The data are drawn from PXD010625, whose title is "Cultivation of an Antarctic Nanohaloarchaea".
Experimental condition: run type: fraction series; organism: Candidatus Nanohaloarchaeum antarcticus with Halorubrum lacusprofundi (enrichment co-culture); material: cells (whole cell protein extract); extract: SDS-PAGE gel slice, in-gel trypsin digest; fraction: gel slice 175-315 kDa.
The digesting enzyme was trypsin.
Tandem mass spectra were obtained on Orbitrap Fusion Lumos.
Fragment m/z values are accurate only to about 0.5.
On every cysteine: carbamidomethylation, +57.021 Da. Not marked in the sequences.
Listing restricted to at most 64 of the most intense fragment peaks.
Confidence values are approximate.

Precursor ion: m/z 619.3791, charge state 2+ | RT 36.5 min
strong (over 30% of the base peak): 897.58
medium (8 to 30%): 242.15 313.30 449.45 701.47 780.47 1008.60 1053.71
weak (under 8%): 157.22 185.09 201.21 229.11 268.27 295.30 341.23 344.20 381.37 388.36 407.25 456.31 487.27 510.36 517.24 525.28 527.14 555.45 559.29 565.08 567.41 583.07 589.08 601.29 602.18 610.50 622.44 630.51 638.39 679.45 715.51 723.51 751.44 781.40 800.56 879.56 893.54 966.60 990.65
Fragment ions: 157.22 a2 | 185.09 b2 | 242.15 b3 | 313.30 a4 or y3-H2O | 341.23 b4 | 388.36 y4 | 449.45 y9 2+ | 517.24 y5 | 630.51 y6 | 701.47 y7 | 800.56 y8 | 897.58 y9 | 1053.71 y11
Rank 1: ALGVPVALEGALK, 99%
Mods: none; Formula: C57H100N14O16; Mass error: -0.4 ppm; Matched intensity: 68%; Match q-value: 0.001; Measured neutral mass: 1236.744 Da; Residues whose order the peaks leave open: A1-L2, G10-K13